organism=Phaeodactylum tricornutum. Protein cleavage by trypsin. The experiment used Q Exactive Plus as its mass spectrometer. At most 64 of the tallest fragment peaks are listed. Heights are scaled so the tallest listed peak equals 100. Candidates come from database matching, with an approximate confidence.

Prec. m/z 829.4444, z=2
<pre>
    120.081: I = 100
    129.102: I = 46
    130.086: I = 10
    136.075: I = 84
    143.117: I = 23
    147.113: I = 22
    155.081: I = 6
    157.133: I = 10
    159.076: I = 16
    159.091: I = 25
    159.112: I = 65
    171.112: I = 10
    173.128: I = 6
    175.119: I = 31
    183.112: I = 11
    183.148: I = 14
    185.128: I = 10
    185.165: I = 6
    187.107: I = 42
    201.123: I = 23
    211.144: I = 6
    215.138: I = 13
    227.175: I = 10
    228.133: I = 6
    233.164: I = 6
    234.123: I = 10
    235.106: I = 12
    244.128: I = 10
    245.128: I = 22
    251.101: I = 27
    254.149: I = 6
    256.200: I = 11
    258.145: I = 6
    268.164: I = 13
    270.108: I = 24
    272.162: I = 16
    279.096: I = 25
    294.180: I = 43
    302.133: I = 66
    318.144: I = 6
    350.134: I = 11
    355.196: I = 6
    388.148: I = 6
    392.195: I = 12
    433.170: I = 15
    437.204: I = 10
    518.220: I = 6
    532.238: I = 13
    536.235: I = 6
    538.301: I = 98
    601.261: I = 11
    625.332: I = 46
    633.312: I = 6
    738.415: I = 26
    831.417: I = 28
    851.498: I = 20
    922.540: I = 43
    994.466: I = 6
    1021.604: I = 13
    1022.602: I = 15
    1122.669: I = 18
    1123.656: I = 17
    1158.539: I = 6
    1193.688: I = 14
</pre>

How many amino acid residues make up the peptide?
The peptide is 15 residues long.

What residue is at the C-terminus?
Lysine, symbol K.

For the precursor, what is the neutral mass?
The value is 1656.874 Da, the product of (m/z − 1.00728) and 2.

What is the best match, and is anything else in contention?
1. SVDYATVAILSPFFK: 0.99

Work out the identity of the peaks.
[(120.081, "Imm-F"), (129.102, "y1-H2O+"), (130.086, "y1-NH3+"), (136.075, "Imm-Y"), (143.117, "int(VA-CO)"), (147.113, "y1+"), (157.133, "int(AI-CO)"), (159.112, "a2+"), (171.112, "int(VA)"), (173.128, "int(TV-CO)"), (183.112, "int(TV-H2O)"), (185.128, "int(AI)"), (187.107, "b2+"), (201.123, "int(TV)"), (227.175, "int(IL)"), (235.106, "int(YA)"), (245.128, "int(PF)"), (251.101, "int(DY-CO)"), (254.149, "int(ATV-H2O)"), (272.162, "int(ATV)"), (279.096, "int(DY)"), (294.180, "y2+"), (302.133, "b3+"), (350.134, "int(DYA)"), (392.195, "int(PFF)"), (518.220, "b5-H2O+"), (536.235, "b5+"), (538.301, "y4+"), (625.332, "y5+"), (738.415, "y6+"), (851.498, "y7+"), (922.540, "y8+"), (1021.604, "y9+"), (1022.602, "y9+ isotope"), (1193.688, "y11+")]

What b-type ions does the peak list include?
b2, b3 and b5.